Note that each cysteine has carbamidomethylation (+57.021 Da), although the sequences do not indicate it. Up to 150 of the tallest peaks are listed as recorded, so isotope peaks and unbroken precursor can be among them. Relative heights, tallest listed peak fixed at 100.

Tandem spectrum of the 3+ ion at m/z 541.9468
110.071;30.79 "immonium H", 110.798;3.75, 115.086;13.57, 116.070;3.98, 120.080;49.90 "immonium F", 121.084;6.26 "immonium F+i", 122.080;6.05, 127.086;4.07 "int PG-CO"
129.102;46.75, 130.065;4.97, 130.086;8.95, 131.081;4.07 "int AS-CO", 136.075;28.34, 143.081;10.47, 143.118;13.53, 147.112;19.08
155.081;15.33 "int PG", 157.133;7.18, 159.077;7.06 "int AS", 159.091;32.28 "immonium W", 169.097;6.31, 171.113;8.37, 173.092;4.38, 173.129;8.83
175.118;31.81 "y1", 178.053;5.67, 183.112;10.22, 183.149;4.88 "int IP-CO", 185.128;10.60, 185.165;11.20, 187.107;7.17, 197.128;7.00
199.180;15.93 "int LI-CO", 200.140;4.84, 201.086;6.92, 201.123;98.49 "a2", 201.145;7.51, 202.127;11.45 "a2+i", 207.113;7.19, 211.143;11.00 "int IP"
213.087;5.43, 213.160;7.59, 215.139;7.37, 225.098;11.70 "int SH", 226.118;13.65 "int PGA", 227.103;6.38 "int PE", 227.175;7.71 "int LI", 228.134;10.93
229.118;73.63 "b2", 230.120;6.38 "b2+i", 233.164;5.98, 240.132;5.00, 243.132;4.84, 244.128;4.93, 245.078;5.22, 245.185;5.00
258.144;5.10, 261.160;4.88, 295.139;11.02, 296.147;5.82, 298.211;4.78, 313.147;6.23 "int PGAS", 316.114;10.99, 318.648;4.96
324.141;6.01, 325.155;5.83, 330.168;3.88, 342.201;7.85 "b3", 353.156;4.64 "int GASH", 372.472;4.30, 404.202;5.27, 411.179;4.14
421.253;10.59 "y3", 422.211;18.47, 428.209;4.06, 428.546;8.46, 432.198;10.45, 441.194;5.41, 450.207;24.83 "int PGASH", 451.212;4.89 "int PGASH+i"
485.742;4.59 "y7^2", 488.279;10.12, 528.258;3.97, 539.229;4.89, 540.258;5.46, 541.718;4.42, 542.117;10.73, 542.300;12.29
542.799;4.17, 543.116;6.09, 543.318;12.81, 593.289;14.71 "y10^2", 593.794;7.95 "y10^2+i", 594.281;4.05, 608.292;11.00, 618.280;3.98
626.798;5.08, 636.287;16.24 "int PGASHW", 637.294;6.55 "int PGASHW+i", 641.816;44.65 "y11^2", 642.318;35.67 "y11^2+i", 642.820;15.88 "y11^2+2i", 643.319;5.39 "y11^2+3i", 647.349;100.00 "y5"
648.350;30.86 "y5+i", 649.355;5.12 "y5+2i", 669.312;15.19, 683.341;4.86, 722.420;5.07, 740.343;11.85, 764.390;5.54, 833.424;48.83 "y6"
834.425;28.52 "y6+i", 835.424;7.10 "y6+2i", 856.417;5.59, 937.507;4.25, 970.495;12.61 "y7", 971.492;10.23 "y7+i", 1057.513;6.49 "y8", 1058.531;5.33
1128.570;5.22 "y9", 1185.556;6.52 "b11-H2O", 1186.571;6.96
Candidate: DLIPGASHWPEFVR
Reliability: secure
Also possible: none in contention
Formula: C76H110N20O20
Monoisotopic mass: 1622.8205 Da
Observed mass: 1622.819 Da
Order not fixed by the main ion series: D1-L2, P10-E11, F12-V13

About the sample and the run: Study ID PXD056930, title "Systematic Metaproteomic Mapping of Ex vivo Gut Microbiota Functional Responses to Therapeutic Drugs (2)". Sample conditions: organism: human gut metagenome; material: feces (ex vivo cultured gut microbiota). The enzyme used for digestion was trypsin. Mass spectrometer: Orbitrap Exploris 480. Fragmentation method: HCD.